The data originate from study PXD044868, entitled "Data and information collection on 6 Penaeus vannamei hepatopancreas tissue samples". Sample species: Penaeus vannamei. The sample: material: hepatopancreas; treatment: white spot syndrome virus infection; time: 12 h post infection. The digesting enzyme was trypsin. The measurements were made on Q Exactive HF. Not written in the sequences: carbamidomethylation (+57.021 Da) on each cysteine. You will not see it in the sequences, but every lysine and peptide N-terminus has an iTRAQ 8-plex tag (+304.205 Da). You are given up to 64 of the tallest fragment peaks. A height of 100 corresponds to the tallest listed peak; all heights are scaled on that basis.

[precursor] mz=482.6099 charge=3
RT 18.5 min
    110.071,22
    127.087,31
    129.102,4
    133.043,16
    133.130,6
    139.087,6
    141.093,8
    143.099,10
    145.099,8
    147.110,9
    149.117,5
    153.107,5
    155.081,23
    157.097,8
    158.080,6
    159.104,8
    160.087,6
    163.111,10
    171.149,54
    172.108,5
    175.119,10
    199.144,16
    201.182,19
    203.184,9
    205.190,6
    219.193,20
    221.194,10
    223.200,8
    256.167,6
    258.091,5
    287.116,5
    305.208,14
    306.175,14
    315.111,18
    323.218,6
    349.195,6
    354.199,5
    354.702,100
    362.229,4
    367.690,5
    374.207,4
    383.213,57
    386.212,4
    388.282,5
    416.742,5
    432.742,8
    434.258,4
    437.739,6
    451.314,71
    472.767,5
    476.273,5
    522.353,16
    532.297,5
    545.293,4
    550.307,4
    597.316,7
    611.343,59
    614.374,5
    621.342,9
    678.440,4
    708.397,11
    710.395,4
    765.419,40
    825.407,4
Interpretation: GSTAM(+15.99)GVAK (confidence 0.90)
Modified residues: oxidation on M5
Monoisotopic mass: 1444.8169 Da
Bond coverage: 7 of 8
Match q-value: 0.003
Protein match: Phosphate carrier protein, mitochondrial (C7M84_008017, A0A3R7MZV2)
Protein's organism: Penaeus vannamei
Order not shown by the fragments: S2-T3
Assignments: 451.31 is y1, 522.35 is y2, 678.44 is y4, 362.23 is b1, 550.31 is b3, 621.34 is b4, 825.41 is b6, 532.30 is b3-18, 305.21 is whole tag